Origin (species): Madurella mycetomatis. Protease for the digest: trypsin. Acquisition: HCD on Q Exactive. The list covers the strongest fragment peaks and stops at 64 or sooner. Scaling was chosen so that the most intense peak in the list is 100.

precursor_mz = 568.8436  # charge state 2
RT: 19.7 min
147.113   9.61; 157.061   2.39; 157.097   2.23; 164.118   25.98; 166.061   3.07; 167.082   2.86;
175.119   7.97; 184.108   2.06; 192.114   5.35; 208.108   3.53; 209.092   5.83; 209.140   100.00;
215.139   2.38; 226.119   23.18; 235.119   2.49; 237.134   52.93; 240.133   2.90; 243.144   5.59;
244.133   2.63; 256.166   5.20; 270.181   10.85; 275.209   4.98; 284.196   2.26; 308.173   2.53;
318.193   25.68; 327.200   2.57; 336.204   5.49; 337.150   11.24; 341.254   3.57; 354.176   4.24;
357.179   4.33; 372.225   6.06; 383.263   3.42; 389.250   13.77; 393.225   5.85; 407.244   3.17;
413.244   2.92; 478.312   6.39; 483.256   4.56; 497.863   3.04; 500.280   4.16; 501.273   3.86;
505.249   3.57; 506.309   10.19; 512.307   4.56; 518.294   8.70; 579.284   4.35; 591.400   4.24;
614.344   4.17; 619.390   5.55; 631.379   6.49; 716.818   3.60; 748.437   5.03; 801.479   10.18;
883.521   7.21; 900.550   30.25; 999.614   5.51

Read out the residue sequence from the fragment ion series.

The precursor is at m/z 568.8436, its charge is 2+, and its neutral mass is 1135.673 Da.

The y ladder begins at 19.018 (water plus a proton) and is read from the C-terminus:
y1 147.113: +128.095 = K
y2 275.209: +128.096 = K
y3 389.250: +114.041 = N
y4 518.294: +129.044 = E
y5 631.379: +113.085 = L/I
y7 801.479: +170.100 = possibly A + V, or G + L/I (order not shown)
y8 900.550: +99.071 = V
y9 999.614: +99.064 = V
Going from the last y ion to the whole peptide (MH+): 137.07 = H

Reading from the N-terminal end, the b series starts at a proton (1.007):
b2 237.134: +236.127 = possibly H + V (order not shown)
b3 336.204: +99.070 = V
b4 393.225: +57.021 = G
b5 506.309: +113.084 = L/I
b6 619.390: +113.081 = L/I
b7 748.437: +129.047 = E
Difference between MH+ less water and the last b ion: 370.23 = an unread stretch

Matched to HVVGLIENKK, 1135.671 Da calc. The masses do not tell L from I, so that choice is not read from the ladders.

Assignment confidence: almost certain, 99%
Identified fragments: 147.113 y1; 157.097 internal-VG; 209.140 a2; 237.134 b2; 243.144 internal-NK; 256.166 internal-VVG; 270.181 internal-VGL; 275.209 y2; 284.196 internal-GLI; 318.193 b3-H2O; 336.204 b3; 357.179 internal-IEN; 372.225 y3-NH3; 383.263 internal-VGLI; 389.250 y3; 393.225 b4; 478.312 a5; 500.280 y4-H2O; 501.273 y4-NH3; 506.309 b5; 518.294 y4; 591.400 a6; 614.344 y5-NH3; 619.390 b6; 631.379 y5; 748.437 b7; 801.479 y7; 883.521 y8-NH3; 900.550 y8; 999.614 y9